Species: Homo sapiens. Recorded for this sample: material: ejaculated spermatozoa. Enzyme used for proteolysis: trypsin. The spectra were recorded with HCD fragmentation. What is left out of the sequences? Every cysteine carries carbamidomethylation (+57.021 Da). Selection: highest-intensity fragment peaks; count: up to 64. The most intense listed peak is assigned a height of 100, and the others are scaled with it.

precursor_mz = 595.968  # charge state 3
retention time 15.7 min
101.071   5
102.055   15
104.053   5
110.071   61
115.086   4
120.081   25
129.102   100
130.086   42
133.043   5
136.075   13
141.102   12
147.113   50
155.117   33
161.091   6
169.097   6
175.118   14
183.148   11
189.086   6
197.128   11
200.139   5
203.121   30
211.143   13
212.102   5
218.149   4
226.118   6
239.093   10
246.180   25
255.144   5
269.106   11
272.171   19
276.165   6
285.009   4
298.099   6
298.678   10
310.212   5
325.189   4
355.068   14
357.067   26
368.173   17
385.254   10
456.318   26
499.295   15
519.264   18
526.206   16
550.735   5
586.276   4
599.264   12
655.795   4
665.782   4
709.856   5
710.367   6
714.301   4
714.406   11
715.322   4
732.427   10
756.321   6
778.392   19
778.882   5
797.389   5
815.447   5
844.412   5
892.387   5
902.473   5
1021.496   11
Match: VMHCLDKSTEEPIVK, 99%
Mods: only the fixed ones
Molecular formula: C76H128N20O25S2
Calculated mass: 1784.8801 Da
Explained intensity: 54%
Bond coverage: 9 of 14
Protein match: Cullin-3 (CUL3, Q13618)
Neutral mass: 1784.882 Da
Interpreted peaks: 147.113 [y1+]; 246.180 [y2+]; 456.318 [y4+]; 714.406 [y6+]; 815.447 [y7+]; 902.473 [y8+]; 709.856 [y12++]; 778.392 [y13++]; 519.264 [y13+++]; 368.173 [b3+]; 756.321 [b6+]; 665.782 [b11++]; 129.102 [y1-H2O+]; 130.086 [y1-NH3+]; 203.121 [a2+]; 310.212 [int PIV]; 526.206 [int HCLD]; 102.055 [Imm-E]; 104.053 [Imm-M]; 110.071 [Imm-H]; 133.043 [Imm-C(cam)]